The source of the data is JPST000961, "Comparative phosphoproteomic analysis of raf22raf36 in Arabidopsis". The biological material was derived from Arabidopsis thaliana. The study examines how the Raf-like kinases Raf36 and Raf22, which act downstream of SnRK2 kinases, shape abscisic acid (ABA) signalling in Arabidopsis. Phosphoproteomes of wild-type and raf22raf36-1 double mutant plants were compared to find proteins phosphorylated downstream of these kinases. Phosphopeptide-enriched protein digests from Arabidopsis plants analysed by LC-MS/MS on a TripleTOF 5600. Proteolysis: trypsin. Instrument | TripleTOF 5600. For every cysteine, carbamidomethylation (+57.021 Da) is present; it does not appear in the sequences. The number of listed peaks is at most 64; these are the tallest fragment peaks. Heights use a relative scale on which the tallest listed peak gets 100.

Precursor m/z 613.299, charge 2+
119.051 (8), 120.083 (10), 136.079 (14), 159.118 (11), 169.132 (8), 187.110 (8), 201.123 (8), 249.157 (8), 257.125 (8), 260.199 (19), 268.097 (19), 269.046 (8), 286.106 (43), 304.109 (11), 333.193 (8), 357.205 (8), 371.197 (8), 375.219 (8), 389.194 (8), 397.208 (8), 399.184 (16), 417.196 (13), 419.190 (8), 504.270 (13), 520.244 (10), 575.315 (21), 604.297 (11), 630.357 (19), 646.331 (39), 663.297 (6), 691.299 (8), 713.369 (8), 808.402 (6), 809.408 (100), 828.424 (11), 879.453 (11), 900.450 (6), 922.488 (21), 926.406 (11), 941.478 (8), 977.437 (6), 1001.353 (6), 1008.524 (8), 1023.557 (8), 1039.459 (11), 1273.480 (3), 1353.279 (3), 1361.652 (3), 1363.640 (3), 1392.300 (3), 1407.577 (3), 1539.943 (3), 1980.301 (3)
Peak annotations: 260.199 y2, 286.106 b3-18, 304.109 b3, 375.219 y3, 399.184 b4-18, 417.196 b4, 504.270 y4, 575.315 y5, 604.297 p-18(2+), 646.331 y6, 809.408 y7, 922.488 y8
ID: DSTLYAAEDLK
Estimated confidence: 0.99
PTMs: none
Chemical formula: C53H84N12O21
Cleavages seen: 7 of 10
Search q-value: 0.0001
Order taken from the database: D1-T3, L10-K11